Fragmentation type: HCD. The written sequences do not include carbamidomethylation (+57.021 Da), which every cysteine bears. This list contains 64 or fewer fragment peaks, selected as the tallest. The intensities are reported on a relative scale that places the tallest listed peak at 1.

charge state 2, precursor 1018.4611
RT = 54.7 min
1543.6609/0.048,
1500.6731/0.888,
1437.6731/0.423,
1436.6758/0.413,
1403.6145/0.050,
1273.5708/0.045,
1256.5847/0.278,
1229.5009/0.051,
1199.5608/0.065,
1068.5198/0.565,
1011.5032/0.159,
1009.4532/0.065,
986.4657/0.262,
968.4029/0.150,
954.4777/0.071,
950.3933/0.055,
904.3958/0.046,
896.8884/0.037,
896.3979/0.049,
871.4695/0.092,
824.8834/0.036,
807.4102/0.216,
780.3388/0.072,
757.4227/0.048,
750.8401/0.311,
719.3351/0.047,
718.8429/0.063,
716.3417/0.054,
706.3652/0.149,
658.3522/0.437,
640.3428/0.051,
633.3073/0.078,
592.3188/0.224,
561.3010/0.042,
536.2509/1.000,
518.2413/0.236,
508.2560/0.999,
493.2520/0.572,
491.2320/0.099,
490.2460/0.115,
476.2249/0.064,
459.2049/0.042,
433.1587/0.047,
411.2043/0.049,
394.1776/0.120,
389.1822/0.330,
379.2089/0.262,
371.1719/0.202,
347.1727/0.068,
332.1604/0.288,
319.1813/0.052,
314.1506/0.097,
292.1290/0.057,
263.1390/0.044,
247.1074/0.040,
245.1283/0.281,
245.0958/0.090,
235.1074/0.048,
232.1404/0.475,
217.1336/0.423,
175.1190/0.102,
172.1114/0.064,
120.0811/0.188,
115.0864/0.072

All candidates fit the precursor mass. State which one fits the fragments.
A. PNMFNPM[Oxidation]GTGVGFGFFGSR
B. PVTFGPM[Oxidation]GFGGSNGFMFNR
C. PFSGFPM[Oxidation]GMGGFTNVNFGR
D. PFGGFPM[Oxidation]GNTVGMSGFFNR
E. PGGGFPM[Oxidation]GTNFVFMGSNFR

Option C, PFSGFPM[Oxidation]GMGGFTNVNFGR.

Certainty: 99%
Interpreted peaks:
mz,ion
175.1190,y1+ +R
232.1404,y2+ +G
379.2089,y3+ +F
493.2520,y4+ +N
592.3188,y5+ +V
706.3652,y6+ +N
807.4102,y7+ +T
954.4777,y8+ +F
1011.5032,y9+ +G
1068.5198,y10+ +G
1199.5608,y11+ +M
1256.5847,y12+ +G
1403.6145,y13+ +M[Oxidation]
1500.6731,y14+ +P
750.8401,y14++
896.3979,y17++ +SGF
245.1283,b2+ +PF
332.1604,b3+ +S
389.1822,b4+ +G
536.2509,b5+ +F
633.3073,b6+ +P
780.3388,b7+ +M[Oxidation]
968.4029,b9+ +GM
1229.5009,b12+ +GGF
1543.6609,b15+ +TNV
476.2249,y4-NH3+
1436.6758,y14-CH4SO+
718.8429,y14-CH4SO++
314.1506,b3-H2O+
371.1719,b4-H2O+
518.2413,b5-H2O+
716.3417,b7-CH4SO+
950.3933,b9-H2O+
217.1336,a2+
508.2560,a5+
986.4657,precursor-CH4SO++
1009.4532,precursor-H2O++
235.1074,int FS
245.0958,int PM[Oxidation]
292.1290,int FSG
433.1587,int PM[Oxidation]GM
120.0811,Imm-F
1437.6731,y14-CH4SO+ 13C